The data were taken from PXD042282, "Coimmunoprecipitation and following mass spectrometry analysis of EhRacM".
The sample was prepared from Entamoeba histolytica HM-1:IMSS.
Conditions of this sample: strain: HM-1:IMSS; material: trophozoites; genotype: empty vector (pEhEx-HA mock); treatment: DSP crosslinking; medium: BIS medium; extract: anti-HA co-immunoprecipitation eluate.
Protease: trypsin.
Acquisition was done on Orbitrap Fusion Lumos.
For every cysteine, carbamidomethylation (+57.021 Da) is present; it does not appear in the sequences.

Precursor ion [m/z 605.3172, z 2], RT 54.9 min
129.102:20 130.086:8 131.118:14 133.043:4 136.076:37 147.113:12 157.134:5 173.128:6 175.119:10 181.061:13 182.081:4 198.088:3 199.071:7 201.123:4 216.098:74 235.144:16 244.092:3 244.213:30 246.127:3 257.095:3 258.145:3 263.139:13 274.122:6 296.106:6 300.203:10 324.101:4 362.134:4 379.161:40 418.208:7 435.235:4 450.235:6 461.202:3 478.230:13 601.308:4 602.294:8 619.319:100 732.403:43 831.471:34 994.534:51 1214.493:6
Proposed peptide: SQYVIPSPYR [high, 99%]
Elemental formula: C56H84N14O16; Monoisotopic mass: 1208.6190 Da; Mass error: +0.7 ppm; Cleavages seen: 6 of 9; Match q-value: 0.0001; Observed mass: 1208.620 Da; Order taken from the database: S1-Q2, P6-S7, P8-Y9
Labelled peaks:
136.076 → immonium Y
175.119 → y1
198.088 → b2-H2O
199.071 → b2-NH3
216.098 → b2
235.144 → internal-YV-CO
263.139 → internal-YV
362.134 → b3-NH3
379.161 → b3
418.208 → y3-NH3
435.235 → y3
450.235 → a4
461.202 → b4-NH3
478.230 → b4
601.308 → y5-H2O
602.294 → y5-NH3
619.319 → y5
732.403 → y6
831.471 → y7
994.534 → y8